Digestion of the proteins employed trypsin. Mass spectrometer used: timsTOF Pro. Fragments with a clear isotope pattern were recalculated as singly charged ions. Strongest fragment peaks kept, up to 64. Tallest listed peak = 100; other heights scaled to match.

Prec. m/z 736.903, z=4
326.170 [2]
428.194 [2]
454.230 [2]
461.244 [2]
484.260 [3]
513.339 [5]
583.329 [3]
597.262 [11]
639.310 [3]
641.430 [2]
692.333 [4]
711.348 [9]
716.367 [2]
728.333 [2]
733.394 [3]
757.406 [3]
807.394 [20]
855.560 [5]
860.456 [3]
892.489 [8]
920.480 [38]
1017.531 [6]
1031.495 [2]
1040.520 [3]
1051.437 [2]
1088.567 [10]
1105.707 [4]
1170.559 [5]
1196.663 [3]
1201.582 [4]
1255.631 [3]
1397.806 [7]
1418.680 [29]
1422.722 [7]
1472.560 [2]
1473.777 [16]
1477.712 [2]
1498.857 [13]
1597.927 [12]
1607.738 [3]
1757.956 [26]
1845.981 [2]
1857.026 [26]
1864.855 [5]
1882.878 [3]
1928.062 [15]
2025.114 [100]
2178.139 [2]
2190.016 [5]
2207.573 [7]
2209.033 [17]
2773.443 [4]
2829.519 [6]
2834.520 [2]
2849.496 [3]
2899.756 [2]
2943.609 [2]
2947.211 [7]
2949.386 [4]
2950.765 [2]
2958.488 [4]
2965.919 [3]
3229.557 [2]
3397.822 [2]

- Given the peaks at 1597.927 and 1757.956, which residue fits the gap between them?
  The interval measures 160.029 and matches cysteine (C) with carbamidomethylation, residue mass 160.031.

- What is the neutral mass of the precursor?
  By the relation M = (m/z − 1.00728) × 4, M is 2943.583 Da.

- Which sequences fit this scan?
  * AESTHALPIPAVC[Carbamidomethyl]VTYEHLITKPVLGK | 99%

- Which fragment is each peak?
  513.339	y5
641.430	y6
855.560	y8
1105.707	y10
1397.806	y12
1498.857	y13
1597.927	y14
1757.956	y15
1857.026	y16
1928.062	y17
2025.114	y18
597.262	b6
807.394	b8
920.480	b9
1017.531	b10
1088.567	b11
692.333	b7-H2O
892.489	a9
428.194	internal-PAVC[Carbamidomethyl]

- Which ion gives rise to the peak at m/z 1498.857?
  The peak at m/z 1498.857 belongs to y13, i.e. the last 13 residues (TYEHLITKPVLGK), charge 1+.

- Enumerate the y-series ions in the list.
  y5, y6, y8, y10, y12, y13, y14, y15, y16, y17 and y18.

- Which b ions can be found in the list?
  b6, b8, b9, b10 and b11.

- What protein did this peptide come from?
  Bifunctional glutamate/proline--tRNA ligase (Eprs1, B9EIU1), residues 611 to 637.